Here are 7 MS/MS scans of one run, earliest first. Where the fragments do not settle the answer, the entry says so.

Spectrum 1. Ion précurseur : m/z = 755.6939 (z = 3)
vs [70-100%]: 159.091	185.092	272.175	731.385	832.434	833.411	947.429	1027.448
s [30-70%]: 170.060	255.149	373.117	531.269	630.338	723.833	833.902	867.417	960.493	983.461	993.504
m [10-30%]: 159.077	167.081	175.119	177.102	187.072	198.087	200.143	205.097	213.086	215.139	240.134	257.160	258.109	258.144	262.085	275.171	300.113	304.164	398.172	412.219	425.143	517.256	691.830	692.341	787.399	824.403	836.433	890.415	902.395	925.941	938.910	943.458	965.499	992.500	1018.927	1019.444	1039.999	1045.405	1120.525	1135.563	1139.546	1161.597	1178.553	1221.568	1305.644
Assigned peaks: 159.091 -> immonium W; 272.175 -> a2; 833.411 -> y13^2; 983.461 -> y16^2; 258.144 -> y2-17; 257.160 -> y2-18; 275.171 -> y2; 824.403 -> y6; 890.415 -> y14^2; 925.941 -> y15^2; 1039.999 -> y17^2
Suggested sequence: WLDANPTAEKE(+57.02)EYEEKQK, speculative; WLDANPTAEKEE(+57.02)YEEKQK, speculative; WLDANPTAE(+57.02)KEEYEEKQK, speculative
Positional isomers that this scan does not fully resolve.

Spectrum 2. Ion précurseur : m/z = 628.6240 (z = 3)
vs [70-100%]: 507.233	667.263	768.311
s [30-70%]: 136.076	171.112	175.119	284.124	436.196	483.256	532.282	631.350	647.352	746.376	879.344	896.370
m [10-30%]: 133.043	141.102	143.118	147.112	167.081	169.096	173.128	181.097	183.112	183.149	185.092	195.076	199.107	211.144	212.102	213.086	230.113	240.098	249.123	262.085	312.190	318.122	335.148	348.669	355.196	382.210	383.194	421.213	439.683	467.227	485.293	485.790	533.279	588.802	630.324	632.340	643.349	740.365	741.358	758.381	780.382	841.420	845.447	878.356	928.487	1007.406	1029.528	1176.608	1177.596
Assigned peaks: 768.311 -> y6; 667.263 -> y5; 507.233 -> y4; 896.370 -> y7; 175.119 -> y1; 483.256 -> b5; 436.196 -> y3; 171.112 -> a2; 879.344 -> y7-17; 230.113 -> int. QT; 630.324 -> b6; 212.102 -> int. QT-18; 199.107 -> b2; 758.381 -> b7; 878.356 -> y7-18; 335.148 -> y2; 741.358 -> b7-17; 740.365 -> b7-18; 183.149 -> int. PL-28; 382.210 -> int. PLGN; 318.122 -> y2-17; 1007.406 -> y8-17; 841.420 -> b8-18; 181.097 -> b2-18; 211.144 -> int. PL; 133.043 -> immonium C(cam); 262.085 -> int. TC(+57.02); 439.683 -> y7-18^2; 312.190 -> b3
Suggested sequence: TPLGNFQTQQTC(+57.02)ATC(+57.02)R picked at isotope +1, firm
Mods: carbamidomethylation on C12 and carbamidomethylation on C15
Residues whose order the peaks leave open: T1-P2, G4-N5, T8-Q9

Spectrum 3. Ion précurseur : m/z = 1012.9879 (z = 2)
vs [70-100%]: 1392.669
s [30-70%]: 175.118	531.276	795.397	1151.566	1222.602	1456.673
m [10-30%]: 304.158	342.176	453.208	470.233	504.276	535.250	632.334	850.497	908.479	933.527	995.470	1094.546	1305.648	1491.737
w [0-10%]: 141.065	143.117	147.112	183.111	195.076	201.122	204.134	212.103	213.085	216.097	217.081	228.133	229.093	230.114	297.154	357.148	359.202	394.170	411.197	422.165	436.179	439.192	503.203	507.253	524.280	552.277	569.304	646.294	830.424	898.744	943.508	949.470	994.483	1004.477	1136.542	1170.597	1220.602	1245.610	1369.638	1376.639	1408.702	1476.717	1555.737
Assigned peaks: 531.276 -> y5; 1408.702 -> y13; 147.112 -> y1; 201.122 -> y2-17; 1004.477 -> precursor-17^2; 830.424 -> y8; 217.081 -> b2; 507.253 -> y10-17^2; 943.508 -> y9; 1245.610 -> y12; 646.294 -> y6
Suggested sequence: TDTQ(+0.98)GIYNTSLAIDPSEAK, tentative; TDTQGIYN(+0.98)TSLAIDPSEAK, speculative; TDTQGIYNTSLAIDPSEAK picked at isotope +1, speculative
The extra dalton could be deamidation or an isotope peak.

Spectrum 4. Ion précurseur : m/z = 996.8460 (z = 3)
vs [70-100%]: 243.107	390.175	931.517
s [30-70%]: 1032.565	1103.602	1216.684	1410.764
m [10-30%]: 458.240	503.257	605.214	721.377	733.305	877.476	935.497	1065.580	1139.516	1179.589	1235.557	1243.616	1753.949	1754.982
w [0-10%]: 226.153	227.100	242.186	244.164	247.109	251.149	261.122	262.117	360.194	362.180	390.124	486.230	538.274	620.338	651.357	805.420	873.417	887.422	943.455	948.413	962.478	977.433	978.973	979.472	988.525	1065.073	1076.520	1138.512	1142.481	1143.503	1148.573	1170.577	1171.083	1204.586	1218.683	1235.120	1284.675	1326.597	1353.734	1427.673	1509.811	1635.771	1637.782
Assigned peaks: 390.175 -> b3; 931.517 -> y9; 243.107 -> b2; 1103.602 -> y11; 1216.684 -> y12; 1032.565 -> y10; 1410.764 -> y14; 1179.589 -> y22^2; 1235.557 -> b10; 877.476 -> y17^2; 605.214 -> int. PYNDD; 503.257 -> b4; 1753.949 -> y17; 721.377 -> y7; 1243.616 -> y23^2; 362.180 -> a3; 943.455 -> b16^2; 1171.083 -> y22-17^2; 538.274 -> int. PFVGH; 1353.734 -> y13; 226.153 -> int. KP; 1509.811 -> y15; 1235.120 -> y23-17^2; 1635.771 -> b14; 651.357 -> int. PFVGHL; 242.186 -> int. IK; 1170.577 -> y22-18^2; 251.149 -> int. HL; 261.122 -> int. PY; 978.973 -> b17^2; 262.117 -> int. NF; 486.230 -> b4-17; 620.338 -> y6
Suggested sequence: (+57.02)-ANFIKPYNDDPFVGHLATPITSSAVTR, fair

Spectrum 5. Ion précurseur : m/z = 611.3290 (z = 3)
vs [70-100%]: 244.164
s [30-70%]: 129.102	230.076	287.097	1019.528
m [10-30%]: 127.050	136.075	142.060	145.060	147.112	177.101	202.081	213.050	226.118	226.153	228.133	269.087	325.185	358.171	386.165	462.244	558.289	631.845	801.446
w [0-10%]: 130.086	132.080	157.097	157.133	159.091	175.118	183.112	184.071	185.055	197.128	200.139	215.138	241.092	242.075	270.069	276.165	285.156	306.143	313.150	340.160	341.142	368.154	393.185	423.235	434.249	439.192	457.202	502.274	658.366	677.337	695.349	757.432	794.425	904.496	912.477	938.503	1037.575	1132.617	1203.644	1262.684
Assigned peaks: 244.164 -> y2; 230.076 -> b2; 129.102 -> y1-18; 287.097 -> b3; 462.244 -> int. PQVH; 226.118 -> int. PQ; 386.165 -> b4; 147.112 -> y1; 801.446 -> y7; 325.185 -> int. PQV; 226.153 -> y2-18; 228.133 -> int. QV; 202.081 -> a2; 631.845 -> y11^2; 558.289 -> int. PVVFD; 269.087 -> b3-18; 358.171 -> a4; 145.060 -> a1; 1262.684 -> y11; 368.154 -> b4-18; 938.503 -> y8; 130.086 -> y1-17; 457.202 -> b5; 1037.575 -> y9; 197.128 -> int. PV; 200.139 -> int. QV-28; 157.097 -> int. GV; 658.366 -> int. PQVHPV; 439.192 -> b5-18; 285.156 -> int. GGVA
Suggested sequence: (+57.02)-DGGVAIPQVHPVVFDPK, tentative; D(+57.02)GGVAIPQVHPVVFDPK, speculative
Positional isomers that this scan does not fully resolve.

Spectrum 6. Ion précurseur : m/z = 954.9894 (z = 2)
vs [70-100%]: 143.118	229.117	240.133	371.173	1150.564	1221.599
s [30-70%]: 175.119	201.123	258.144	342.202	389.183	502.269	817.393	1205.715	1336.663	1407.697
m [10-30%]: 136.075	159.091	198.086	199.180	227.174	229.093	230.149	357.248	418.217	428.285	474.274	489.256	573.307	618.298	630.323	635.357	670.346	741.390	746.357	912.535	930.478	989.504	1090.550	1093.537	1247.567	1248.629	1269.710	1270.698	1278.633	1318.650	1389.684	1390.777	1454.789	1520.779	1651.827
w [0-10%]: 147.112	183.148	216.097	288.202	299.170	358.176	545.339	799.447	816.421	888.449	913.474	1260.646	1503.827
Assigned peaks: 1150.564 -> y10; 143.118 -> a1; 1221.599 -> y11; 240.133 -> b2-18; 258.144 -> b2; 175.119 -> y1; 817.393 -> y7; 930.478 -> y8; 136.075 -> immonium Y; 1093.537 -> y9; 489.256 -> y4; 746.357 -> y6; 418.217 -> y3; 1651.827 -> y15; 159.091 -> immonium W; 618.298 -> y5; 741.390 -> b7-18; 230.149 -> a2; 299.170 -> int. AVAG; 816.421 -> b8
Suggested sequence: (+57.02)-ISM(+15.99)LAVAGYLAQEAGWR, tentative

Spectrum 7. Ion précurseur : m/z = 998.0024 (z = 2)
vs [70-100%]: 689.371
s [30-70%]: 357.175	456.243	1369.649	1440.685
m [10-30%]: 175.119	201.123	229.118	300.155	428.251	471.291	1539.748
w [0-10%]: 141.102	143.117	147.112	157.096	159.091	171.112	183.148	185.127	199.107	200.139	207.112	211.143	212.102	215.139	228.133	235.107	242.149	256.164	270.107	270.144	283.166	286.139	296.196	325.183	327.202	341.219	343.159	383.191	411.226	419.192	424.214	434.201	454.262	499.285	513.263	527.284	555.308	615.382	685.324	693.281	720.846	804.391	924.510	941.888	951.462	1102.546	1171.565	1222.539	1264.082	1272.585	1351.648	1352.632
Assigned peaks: no ion series assigned
Suggested sequence: no reliable match

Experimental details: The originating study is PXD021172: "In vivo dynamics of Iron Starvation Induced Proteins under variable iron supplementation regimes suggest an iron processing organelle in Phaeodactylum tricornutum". The specimen is from Phaeodactylum tricornutum. The study follows the in vivo localisation of fluorescently tagged iron starvation induced proteins in the diatom Phaeodactylum tricornutum under different iron sources and iron status. A global proteomic analysis compared iron-deficient cells with iron-deficient cells exposed to the siderophore-analogue gallium-desferrichrome (Ga(III)-DFCH) to identify cellular responses to siderophores. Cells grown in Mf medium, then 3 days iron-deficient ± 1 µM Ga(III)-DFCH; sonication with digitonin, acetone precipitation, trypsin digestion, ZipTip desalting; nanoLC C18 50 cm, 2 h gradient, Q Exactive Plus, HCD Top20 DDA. Sample details: material: cells. The digestion used trypsin. The mass spectrometer was Q Exactive Plus.